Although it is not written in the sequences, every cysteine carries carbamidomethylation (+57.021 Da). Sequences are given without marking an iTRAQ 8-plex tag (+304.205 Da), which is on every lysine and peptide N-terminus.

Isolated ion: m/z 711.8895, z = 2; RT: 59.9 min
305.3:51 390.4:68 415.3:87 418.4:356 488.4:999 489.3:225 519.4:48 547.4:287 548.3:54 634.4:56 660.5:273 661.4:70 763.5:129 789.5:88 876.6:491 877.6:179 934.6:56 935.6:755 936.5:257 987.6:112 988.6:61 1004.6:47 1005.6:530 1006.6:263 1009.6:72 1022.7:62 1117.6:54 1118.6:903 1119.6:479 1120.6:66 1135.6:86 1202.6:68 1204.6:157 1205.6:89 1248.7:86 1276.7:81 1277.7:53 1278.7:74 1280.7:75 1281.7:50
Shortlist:
* LESEGDSLLR (99%)
Calculated mass: 1421.7669 Da; Error: -1.7 ppm; Explained intensity: 70%; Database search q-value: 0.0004; Neutral mass: 1421.764 Da; Order taken from the database: G5-D6
Peak assignments:
488.4 → y4+
935.6 → b6+
1005.6 → y9+
876.6 → y8+
418.4 → b1+
547.4 → b2+
660.5 → y6+
1006.6 → y9+ 13C
936.5 → b6+ 13C
489.3 → y4+ 13C
877.6 → y8+ 13C
763.5 → b4+
987.6 → y9-H2O+
789.5 → y7+
1248.7 → b9+
1135.6 → b8+
661.4 → y6+ 13C
390.4 → a1+
1022.7 → b7+
634.4 → b3+
1117.6 → b8-H2O+
548.3 → b2+ 13C
519.4 → a2+
1004.6 → b7-H2O+

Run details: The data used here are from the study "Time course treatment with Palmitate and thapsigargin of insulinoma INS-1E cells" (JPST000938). Species: Rattus rattus. Conditions of this sample: material: INS-1E insulinoma cells; strain: INS-1E. Enzyme used for proteolysis: trypsin. The peptide ions were fragmented by CID; the mass spectrometer was LTQ Orbitrap Velos. Fragment tolerance: 0.5 m/z.